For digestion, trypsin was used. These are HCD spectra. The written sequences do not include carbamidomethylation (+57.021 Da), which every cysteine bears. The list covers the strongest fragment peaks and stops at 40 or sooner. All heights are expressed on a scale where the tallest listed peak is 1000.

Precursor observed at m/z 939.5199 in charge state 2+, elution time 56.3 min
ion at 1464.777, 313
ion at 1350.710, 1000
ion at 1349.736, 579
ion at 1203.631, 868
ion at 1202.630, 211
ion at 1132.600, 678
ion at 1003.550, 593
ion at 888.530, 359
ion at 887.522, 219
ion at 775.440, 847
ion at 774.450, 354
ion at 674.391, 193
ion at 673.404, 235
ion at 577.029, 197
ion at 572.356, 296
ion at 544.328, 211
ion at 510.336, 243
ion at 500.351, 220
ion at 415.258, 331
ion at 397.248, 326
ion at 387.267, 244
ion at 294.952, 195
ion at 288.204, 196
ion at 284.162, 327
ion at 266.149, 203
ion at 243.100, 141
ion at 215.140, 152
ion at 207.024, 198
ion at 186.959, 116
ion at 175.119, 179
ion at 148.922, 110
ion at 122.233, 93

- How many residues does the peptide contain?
  It contains 17 residues.

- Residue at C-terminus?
  Residue: arginine (R).

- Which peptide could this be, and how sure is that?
  LTSIIFAEDITTGQ[+0.9840]VLR
Match confidence: very strong, 99%
Also possible: nothing close

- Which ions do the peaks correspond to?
  - 175.12: y1
- 288.20: y2
- 387.27: y3
- 674.39: y6
- 775.44: y7
- 888.53: y8
- 1003.55: y9
- 1132.60: y10
- 1203.63: y11
- 1350.71: y12
- 215.14: b2
- 415.26: b4
- 284.16: b3-H2O
- 397.25: b4-H2O
- 510.34: b5-H2O

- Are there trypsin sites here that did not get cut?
  No missed sites.

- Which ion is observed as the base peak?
  The signal at m/z 1350.710 is annotated y12: the last 12 residues (FAEDITTGQVLR), charge 1+.

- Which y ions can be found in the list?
  y1, y2, y3, y6, y7, y8, y9, y10, y11 and y12.